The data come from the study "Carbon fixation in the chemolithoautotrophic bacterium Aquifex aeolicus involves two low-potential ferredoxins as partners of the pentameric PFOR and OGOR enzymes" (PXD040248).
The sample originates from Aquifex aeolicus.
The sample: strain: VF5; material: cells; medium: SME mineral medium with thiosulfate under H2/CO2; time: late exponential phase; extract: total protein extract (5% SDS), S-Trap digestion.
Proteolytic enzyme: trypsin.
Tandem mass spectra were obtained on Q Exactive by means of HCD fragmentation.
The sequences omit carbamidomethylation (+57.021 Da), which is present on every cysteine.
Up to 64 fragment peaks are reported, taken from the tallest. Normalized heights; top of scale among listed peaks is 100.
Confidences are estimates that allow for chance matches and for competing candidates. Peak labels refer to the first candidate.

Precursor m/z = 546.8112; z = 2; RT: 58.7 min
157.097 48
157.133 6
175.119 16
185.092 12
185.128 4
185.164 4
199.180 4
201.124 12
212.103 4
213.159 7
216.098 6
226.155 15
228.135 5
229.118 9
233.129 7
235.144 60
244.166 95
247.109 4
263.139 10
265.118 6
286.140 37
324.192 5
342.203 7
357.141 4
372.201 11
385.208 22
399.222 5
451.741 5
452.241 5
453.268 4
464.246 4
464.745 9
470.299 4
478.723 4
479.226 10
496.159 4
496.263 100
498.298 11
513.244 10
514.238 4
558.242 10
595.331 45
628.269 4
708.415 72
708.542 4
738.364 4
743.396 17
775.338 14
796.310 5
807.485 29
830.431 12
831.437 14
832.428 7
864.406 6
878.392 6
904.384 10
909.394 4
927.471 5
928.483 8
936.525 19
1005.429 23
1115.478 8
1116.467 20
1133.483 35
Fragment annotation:
175.119,y1
496.263,y4
595.331,y5
708.415,y6
807.485,y7
936.525,y8
157.097,b2
286.140,b3
385.208,b4
185.092,int PS
185.164,int VL-CO
201.124,int VE-CO
213.159,int VL
229.118,int VE
324.192,int EVL-H2O
342.203,int EVL
Peptide: GVEVLVPSHR - 99%
Mods: none | Chemical formula: C48H81N15O14 | Calculated monoisotopic mass: 1091.6087 Da | Error: -0.8 ppm | Share of listed intensity explained: 45% | Bonds covered: 6 of 9 | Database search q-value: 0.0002 | Protein match: Phenylalanine--tRNA ligase beta subunit (pheT, O67620) | Protein positions: 436-445 | Taxon: Aquifex aeolicus | Measured neutral mass: 1091.608 Da | Residues the ladder does not order: G1-V2, P7-H9